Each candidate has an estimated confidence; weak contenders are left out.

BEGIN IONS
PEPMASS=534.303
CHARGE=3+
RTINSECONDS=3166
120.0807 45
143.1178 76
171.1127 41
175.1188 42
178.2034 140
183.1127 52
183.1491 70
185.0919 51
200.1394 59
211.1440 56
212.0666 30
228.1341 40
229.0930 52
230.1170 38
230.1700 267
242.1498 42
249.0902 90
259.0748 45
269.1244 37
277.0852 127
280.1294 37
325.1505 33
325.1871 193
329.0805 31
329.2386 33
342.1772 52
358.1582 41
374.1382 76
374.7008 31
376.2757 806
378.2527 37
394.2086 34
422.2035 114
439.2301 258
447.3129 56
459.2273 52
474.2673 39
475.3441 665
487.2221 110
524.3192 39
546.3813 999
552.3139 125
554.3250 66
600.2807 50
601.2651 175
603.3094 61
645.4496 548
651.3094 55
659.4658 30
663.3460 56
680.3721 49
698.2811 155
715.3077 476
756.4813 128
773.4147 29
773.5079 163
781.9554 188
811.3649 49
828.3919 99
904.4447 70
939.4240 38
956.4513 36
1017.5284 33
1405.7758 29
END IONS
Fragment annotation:
- 143.1178: internal VA-CO
- 171.1127: internal VA
- 183.1491: internal PL-CO
- 200.1394: internal LN-CO
- 211.1440: internal PL
- 228.1341: internal LN
- 229.0930: internal NN
- 230.1700: cleaved tag
- 242.1498: internal LQ
- 249.0902: a2
- 259.0748: b2-H2O
- 277.0852: b2
- 325.1871: internal PLN
- 342.1772: internal LNN
- 374.1382: b3
- 376.2757: y1
- 439.2301: internal PLNN
- 459.2273: a4
- 475.3441: y2
- 487.2221: b4
- 546.3813: y3
- 552.3139: internal PLNNL
- 601.2651: b5
- 645.4496: y4
- 651.3094: b6-CH4SO
- 680.3721: internal PLNNLQ
- 698.2811: b6-NH3
- 715.3077: b6
- 756.4813: y5-NH3
- 773.5079: y5
- 811.3649: b7-NH3
- 828.3919: b7
- 939.4240: b8-NH3
- 956.4513: b8
Best candidate: M[Oxidation]EPLNNLQVAVK[TMT6plex]
ID confidence: secure, 99%
Matched intensity: 80%
Backbone bonds with an ion: 10 of 11
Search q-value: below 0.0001
Residues the ladder does not order: M1-E2

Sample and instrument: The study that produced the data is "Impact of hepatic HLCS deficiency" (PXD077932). The material is from Mus musculus. Conditions of this sample: run type: fraction series; material: liver; genotype: Hlcs floxed; time: 24 h fasted; tmt mix: eGFP-injected control and iCre-injected Hlcs liver knockout; fraction: 16. Cleaved with trypsin. The mass spectrometer used was Orbitrap Fusion Lumos, with HCD as the fragmentation method.